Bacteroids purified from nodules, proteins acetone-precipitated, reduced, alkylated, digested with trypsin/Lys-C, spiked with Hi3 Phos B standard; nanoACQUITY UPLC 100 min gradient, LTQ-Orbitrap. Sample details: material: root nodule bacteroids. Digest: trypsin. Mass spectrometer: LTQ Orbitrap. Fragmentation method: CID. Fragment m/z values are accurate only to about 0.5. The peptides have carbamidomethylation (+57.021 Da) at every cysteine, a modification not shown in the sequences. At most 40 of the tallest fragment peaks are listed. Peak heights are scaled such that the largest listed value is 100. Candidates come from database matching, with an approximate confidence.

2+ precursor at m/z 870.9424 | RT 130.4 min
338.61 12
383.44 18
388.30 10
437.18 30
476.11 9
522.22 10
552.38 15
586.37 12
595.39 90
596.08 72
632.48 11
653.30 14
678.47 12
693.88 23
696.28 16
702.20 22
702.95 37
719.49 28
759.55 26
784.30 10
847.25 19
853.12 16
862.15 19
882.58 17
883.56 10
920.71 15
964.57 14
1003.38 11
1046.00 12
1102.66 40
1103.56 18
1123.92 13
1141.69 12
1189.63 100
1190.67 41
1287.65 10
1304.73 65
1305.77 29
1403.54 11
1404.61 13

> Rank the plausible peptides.
- [Gln->pyro-Glu]-QILVDSGYYSEDKLK (confidence 99%)

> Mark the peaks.
m/z 388.30: y3
m/z 632.48: y5
m/z 719.49: y6
m/z 882.58: y7
m/z 1102.66: y9
m/z 1189.63: y10
m/z 595.39: y10²⁺
m/z 1304.73: y11
m/z 552.38: b5
m/z 696.28: b7
m/z 586.37: y10-H2O²⁺
m/z 1287.65: y11-NH3
m/z 678.47: b7-H2O
m/z 862.15: precursor-H2O²⁺
m/z 883.56: y7 isotope
m/z 1103.56: y9 isotope
m/z 1190.67: y10 isotope
m/z 1305.77: y11 isotope

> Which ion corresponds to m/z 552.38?
At m/z 552.38 the ion is b5, which denotes the first 5 residues (QILVD), charge 1+.

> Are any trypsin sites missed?
Uncut after K13; total 1.

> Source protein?
Sugar ABC transporter substrate-binding protein (HB770_18390, A0A1Q8HEJ1, Rhizobium leguminosarum), residues 340 to 354.